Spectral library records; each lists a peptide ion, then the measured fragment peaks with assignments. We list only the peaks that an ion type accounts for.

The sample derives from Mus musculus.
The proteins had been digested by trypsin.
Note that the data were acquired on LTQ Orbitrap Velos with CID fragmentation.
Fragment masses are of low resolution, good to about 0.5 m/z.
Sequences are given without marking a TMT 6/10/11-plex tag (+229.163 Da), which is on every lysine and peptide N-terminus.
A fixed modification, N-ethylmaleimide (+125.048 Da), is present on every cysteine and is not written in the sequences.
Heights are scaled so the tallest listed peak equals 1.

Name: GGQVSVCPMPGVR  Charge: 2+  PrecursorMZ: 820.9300
428.41;0.442 y4
472.31;0.685 b3
543.46;0.387 a4
571.42;0.736 b4
656.26;0.486 y6
658.43;0.695 b5
739.51;0.459 b6-H2O
757.40;1.000 b6
758.44;0.600 b6 isotope
884.37;0.604 y7
985.46;0.627 b7
1070.47;0.675 y9
1213.57;0.674 b9
Est. probability: 99%